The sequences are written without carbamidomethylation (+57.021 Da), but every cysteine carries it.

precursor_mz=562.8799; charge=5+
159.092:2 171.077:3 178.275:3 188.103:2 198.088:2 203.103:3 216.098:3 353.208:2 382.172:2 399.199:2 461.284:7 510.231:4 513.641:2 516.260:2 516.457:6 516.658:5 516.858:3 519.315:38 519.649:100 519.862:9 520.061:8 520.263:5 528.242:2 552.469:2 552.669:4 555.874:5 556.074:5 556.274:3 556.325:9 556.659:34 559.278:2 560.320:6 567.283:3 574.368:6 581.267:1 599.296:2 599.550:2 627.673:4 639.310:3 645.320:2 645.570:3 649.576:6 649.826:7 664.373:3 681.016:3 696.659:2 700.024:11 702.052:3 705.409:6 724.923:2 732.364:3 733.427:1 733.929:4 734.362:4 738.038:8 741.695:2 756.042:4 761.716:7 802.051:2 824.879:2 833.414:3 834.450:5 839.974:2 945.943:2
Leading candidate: QSPSQANGCSDHRPIDILEMLSRAK
Estimated probability: 0.99
Modifications: only the fixed ones | Molecular formula: C115H192N38O40S2 | Theoretical neutral mass: 2809.3599 Da | Matched intensity: 27% | Bonds covered: 12 of 24 | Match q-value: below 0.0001 | Protein match: mRNA-decapping enzyme 1A (DCP1A, Q9NPI6) | Protein's organism: Homo sapiens | Order not fixed by the main ion series: Q1-S2, S4-Q5, S10-D11, H12-L18, S22-K25
Interpreted peaks: 188.103 a2, 198.088 b2-H2O, 216.098 b2, 353.208 y6²⁺, 382.172 b4-H2O, 461.284 y4, 510.231 b5-H2O, 519.862 y23⁵⁺, 520.061 y23⁵⁺ M+1, 520.263 y23⁵⁺ M+2, 528.242 b5, 559.278 precursor-H2O⁵⁺, 560.320 y14³⁺, 574.368 y5, 581.267 b6-H2O, 627.673 y16³⁺, 681.016 y17³⁺, 700.024 y18³⁺, 705.409 y6, 738.038 y19³⁺, 761.716 y20³⁺, 833.414 y22³⁺, 834.450 y7, 839.974 y14²⁺

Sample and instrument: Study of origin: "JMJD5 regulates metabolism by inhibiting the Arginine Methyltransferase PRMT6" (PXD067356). Species in the dataset: Homo sapiens and Mus musculus. Sample conditions: genotype: JMJD5 catalytically dead mutant. Digested with trypsin. Which instrument and fragmentation? Orbitrap Fusion Lumos and HCD.